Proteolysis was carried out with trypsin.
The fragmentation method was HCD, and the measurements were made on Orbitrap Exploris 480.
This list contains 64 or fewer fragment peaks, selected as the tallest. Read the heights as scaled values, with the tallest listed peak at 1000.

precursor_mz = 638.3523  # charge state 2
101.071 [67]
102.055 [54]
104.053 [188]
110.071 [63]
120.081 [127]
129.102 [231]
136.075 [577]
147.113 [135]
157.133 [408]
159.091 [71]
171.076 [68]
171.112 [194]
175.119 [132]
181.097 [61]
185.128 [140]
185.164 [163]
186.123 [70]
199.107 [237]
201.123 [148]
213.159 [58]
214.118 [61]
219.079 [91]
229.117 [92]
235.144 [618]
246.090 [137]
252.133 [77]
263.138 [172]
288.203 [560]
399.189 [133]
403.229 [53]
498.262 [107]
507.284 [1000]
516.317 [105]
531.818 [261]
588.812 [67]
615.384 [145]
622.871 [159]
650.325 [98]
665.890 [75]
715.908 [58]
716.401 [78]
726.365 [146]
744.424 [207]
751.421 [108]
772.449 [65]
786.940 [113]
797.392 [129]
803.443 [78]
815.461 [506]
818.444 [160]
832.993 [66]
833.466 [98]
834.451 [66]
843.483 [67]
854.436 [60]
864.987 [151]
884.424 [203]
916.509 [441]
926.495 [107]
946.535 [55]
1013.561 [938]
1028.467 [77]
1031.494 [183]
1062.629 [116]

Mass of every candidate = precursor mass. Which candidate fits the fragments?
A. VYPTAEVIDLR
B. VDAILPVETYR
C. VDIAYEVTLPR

Option A, VYPTAEVIDLR. Matched b and y ions stand at 12 for A, 2 for B and 2 for C.

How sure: 0.99
Peaks accounted for: imm E 102.055, imm Y 136.075, internal-PT-28 171.112, y1 175.119, internal-PT-18 181.097, internal-VI-28 185.164, internal-PT 199.107, internal-EV-28 201.123, internal-VI 213.159, internal-EV 229.117, a2 235.144, b2 263.138, y2 288.203, internal-PTAE 399.189, y3 403.229, y9^2 507.284, y4 516.317, y10^2 588.812, y5 615.384, y6 744.424, y7 815.461, y8 916.509, y9 1013.561